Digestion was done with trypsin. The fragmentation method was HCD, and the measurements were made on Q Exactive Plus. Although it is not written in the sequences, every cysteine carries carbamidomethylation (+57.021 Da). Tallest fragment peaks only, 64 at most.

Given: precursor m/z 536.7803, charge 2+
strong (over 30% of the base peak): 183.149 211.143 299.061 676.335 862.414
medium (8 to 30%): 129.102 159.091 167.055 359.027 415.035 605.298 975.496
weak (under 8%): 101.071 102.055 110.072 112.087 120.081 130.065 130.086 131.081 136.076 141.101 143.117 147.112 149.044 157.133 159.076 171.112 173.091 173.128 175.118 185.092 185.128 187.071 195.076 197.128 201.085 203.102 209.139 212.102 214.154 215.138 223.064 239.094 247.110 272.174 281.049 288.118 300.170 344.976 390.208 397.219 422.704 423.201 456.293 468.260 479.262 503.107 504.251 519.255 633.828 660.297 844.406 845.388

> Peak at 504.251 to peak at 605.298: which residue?
The difference is 101.047, which corresponds to threonine (T), residue mass 101.048.

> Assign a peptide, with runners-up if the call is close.
1. PIWATNTGGR (prob. 0.99)

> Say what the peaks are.
862.414: y8, 183.149: a2, 676.335: y7, 211.143: b2, 605.298: y6, 159.091: W immonium, 975.496: y9, 175.118: y1, 397.219: b3, 159.076: int(TG), 504.251: y5, 844.406: y8-H2O, 845.388: y8-NH3, 468.260: b4, 423.201: y8-NH3(2+), 131.081: int(TG-CO), 390.208: y4, 112.087: R-NH3 immonium, 422.704: y8-H2O(2+), 300.170: int(IW), 173.091: int(AT), 272.174: int(IW-CO)